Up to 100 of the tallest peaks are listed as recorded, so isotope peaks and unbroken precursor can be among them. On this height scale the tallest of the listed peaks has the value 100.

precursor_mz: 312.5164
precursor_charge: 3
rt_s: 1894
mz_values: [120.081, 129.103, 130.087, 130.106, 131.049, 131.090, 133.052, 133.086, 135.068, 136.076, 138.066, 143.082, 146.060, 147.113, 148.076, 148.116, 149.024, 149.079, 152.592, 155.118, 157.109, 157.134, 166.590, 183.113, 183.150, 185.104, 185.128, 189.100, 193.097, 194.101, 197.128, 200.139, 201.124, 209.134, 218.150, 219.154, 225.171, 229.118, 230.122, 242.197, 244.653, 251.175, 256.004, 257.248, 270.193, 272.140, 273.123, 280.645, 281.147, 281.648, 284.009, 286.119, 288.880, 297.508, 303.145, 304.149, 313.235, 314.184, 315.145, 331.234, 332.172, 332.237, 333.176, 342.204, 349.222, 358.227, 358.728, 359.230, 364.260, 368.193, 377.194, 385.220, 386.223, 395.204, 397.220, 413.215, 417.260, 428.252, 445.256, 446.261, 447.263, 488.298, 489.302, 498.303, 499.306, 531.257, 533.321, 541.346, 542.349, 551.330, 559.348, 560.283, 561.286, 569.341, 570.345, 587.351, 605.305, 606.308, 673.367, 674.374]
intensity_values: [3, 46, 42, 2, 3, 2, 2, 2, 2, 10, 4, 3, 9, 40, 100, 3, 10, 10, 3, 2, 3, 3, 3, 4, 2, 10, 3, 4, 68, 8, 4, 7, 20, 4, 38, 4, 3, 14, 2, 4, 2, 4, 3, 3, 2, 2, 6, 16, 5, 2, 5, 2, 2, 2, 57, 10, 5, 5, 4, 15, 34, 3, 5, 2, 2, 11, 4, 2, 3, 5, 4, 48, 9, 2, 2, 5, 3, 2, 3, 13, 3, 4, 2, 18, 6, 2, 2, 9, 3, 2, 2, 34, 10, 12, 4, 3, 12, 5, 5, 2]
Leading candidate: [Carbamidomethyl]-YRIDLAK
Conf.: very likely, 90%
PTMs: carbamidomethylation on the N-terminus | Calculated monoisotopic mass: 934.5236 Da | Precursor mass error: +4.0 ppm | Intensity explained: 47% | Bonds covered: 6 of 6 | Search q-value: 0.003 | Species: Saccharomyces cerevisiae | Stretches of unproven order: none
Peak identities: 147.113 -> y1, 218.150 -> y2, 331.234 -> y3, 446.261 -> y4, 559.348 -> y5, 358.227 -> y6^2+, 377.194 -> b2, 189.100 -> b2^2+, 605.305 -> b4, 129.103 -> y1-H2O, 130.087 -> y1-NH3, 200.139 -> y2-H2O, 201.124 -> y2-NH3, 428.252 -> y4-H2O, 349.222 -> y6-H2O^2+, 193.097 -> a1, 342.204 -> internal IDL, 385.220 -> internal RID, 498.303 -> internal RIDL, 136.076 -> immonium Y, 130.106 -> y1-H2O isotope, 131.090 -> y1-NH3 isotope, 148.116 -> y1 isotope, 194.101 -> a1 isotope, 219.154 -> y2 isotope, 332.237 -> y3 isotope, 358.728 -> y6^2+ isotope, 359.230 -> y6^2+ 2nd isotope, 386.223 -> internal RID isotope, 447.263 -> y4 isotope, 499.306 -> internal RIDL isotope, 606.308 -> b4 isotope

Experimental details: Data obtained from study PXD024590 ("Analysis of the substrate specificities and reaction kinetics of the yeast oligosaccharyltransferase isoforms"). Sample species: Saccharomyces cerevisiae. Conditions of this sample: strain: BY4742 derivative; material: purified oligosaccharyltransferase complex; genotype: OST3 complex only (ost6 deletion, OST3 overexpression, OST4-1D4 tag); extract: tryptic peptides, EndoH deglycosylated. Protein digestion was performed with trypsin. Fragment spectra were generated by HCD and measured on Q Exactive.